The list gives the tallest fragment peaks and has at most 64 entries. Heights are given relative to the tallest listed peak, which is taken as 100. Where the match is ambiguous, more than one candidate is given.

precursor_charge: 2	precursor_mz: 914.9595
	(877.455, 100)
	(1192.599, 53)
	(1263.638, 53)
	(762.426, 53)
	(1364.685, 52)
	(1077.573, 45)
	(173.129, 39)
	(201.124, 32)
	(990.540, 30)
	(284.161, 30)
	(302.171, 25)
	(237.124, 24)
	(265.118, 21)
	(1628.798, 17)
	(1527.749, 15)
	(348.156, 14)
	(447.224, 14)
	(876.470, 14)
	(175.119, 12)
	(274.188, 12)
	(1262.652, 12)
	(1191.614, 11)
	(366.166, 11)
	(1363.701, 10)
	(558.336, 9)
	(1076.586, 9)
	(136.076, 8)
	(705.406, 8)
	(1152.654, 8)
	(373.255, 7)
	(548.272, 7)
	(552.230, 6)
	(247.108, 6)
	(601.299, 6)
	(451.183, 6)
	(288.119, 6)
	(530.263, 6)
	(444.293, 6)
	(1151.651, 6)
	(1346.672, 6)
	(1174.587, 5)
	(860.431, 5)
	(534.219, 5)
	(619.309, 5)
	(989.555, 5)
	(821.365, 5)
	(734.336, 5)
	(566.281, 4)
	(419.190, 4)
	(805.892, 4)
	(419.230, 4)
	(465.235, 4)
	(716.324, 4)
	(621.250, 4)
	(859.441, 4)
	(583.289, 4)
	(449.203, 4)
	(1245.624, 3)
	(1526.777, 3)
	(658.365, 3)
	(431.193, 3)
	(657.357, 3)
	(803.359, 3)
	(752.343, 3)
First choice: TVTYTADSIN(deam)GFNAVVR
Confidence: firm
Bond coverage: 15 of 16 | Protein's organism: Drosophila melanogaster | Precursor neutral mass: 1827.904 Da
Fragment annotation: y1 175.119 | y2 274.188 | y3 373.255 | y4 444.293 | y5 558.336 | y6 705.406 | y7 762.426 | y8 877.455 | y9 990.540 | y10 1077.573 | y11 1192.599 | y12 1263.638 | y13 1364.685 | y14 1527.749 | y15 1628.798 | b2 201.124 | b3 302.171 | b4 465.235 | b5 566.281 | b7 752.343 | y8-NH3 860.431 | y11-H2O 1174.587 | y12-H2O 1245.624 | y13-H2O 1346.672 | y15-H2O²⁺ 805.892 | b3-H2O 284.161 | b4-H2O 447.224 | b5-H2O 548.272 | b6-H2O 619.309 | b7-H2O 734.336 | b8-H2O 821.365 | a2 173.129 | int(TY-CO) 237.124 | int(TY-H2O) 247.108 | int(TY) 265.118 | int(TAD) 288.119 | int(TYT-H2O) 348.156 | int(TYT) 366.166 | int(YTAD) 451.183 | imm Y 136.076

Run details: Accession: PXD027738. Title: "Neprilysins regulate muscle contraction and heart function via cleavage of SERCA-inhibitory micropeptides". The specimen is from Drosophila melanogaster. Sample conditions: material: third instar larvae; genotype: mef2-Gal4 > UAS-Nep4A::roGFP (muscle overexpression of GFP-tagged Nep4); treatment: bait: Nep4A::roGFP; extract: anti-GFP pull-down, on-bead tryptic digest. The peptides come from proteins digested with trypsin. Instrument = Q Exactive.